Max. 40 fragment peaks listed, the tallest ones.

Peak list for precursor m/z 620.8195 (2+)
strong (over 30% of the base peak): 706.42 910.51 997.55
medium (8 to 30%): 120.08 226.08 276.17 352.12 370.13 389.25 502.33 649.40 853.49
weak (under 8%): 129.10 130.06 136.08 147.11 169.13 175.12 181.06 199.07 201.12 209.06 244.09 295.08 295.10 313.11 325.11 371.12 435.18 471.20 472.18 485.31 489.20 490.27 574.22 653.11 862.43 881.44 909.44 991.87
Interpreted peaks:
mz,ion
175.12,y(1)
276.17,y(2)
389.25,y(3)
502.33,y(4)
649.40,y(5)
706.42,y(6)
853.49,y(7)
910.51,y(8)
997.55,y(9)
244.09,b(2)
485.31,y(4)-NH3
490.27,y(9)-H2O++
226.08,b(2)-H2O
313.11,b(3)-H2O
370.13,b(4)-H2O
371.12,b(4)-NH3
574.22,b(6)-H2O
120.08,F immonium
Suggested sequence: ENSGFGFLLTR - 0.99
Mods: none
Elemental formula: C56H85N15O17
Calculated mass: 1239.6248 Da
Mass error: -0.3 ppm
Backbone bonds with an ion: 9 of 10
Observed mass: 1239.624 Da
Order not fixed by the main ion series: E1-N2

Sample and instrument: The sample analysed here came from Arabidopsis thaliana. Sample details: strain: Col-0; extract: anti-YFP co-immunoprecipitate. The peptides result from digestion with trypsin. MS used: Q Exactive. Multiply charged fragments may be listed at their singly charged m/z, since the data were charge-deconvoluted.